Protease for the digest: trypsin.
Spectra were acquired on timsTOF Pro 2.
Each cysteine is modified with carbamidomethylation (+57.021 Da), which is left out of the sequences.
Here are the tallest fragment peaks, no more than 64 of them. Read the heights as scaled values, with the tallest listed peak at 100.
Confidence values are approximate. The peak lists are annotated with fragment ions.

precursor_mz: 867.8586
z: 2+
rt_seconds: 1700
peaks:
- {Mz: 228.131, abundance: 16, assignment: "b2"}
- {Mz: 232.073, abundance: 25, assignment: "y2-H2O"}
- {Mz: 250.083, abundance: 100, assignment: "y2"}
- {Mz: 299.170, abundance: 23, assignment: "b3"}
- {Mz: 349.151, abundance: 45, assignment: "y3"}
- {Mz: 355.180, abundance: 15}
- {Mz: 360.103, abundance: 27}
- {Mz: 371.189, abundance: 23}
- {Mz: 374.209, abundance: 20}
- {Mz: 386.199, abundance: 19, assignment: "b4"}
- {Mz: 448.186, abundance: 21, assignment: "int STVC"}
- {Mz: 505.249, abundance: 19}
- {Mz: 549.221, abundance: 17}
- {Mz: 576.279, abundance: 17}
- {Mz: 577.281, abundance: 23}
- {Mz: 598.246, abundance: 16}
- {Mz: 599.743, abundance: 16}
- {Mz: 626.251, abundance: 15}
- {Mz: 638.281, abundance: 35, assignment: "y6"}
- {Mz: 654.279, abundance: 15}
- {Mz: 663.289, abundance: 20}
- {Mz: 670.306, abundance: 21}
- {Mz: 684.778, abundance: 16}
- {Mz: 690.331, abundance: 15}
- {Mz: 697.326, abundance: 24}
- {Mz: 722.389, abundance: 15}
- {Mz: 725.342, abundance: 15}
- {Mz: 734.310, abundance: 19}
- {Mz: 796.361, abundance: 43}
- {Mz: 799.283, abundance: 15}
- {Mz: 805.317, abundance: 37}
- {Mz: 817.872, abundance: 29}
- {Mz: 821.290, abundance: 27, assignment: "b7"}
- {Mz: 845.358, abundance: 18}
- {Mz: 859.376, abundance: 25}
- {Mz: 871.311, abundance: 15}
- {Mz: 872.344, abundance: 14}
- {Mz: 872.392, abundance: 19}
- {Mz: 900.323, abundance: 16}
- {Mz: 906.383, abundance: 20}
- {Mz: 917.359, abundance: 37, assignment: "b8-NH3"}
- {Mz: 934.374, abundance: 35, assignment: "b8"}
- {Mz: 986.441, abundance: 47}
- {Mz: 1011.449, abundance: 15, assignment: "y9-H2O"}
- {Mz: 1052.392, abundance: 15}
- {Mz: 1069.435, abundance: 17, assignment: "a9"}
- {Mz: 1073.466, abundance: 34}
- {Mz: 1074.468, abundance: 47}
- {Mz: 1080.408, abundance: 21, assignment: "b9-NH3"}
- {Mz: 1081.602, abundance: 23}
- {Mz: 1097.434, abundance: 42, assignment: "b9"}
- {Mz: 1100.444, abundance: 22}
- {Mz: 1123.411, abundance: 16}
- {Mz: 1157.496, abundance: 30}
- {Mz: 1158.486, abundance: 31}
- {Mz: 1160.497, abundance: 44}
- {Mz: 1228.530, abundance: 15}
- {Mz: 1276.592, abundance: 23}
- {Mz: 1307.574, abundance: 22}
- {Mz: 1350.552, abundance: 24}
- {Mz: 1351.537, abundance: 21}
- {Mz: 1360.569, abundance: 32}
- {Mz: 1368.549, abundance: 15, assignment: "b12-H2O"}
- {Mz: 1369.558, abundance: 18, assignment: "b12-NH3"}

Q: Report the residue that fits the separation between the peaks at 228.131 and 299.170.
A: Subtraction gives 71.039, which matches the residue mass of alanine (A) (71.037).

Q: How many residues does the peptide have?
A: A total of 15 residues.

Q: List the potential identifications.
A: NLASCCDLYTSTVCA [99%]

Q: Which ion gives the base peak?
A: m/z 250.083 is due to y2, that is, the last 2 residues (CA), charge 1+.

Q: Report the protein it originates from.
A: Sodium/nucleoside cotransporter 2 (Slc28a2, O88627), residues 646 to 660; number of other genes with the same peptide: 1.

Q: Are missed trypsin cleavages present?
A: No missed cleavages.

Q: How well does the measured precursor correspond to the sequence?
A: That is an error of -1.9 ppm, since the calculated m/z is 867.8602.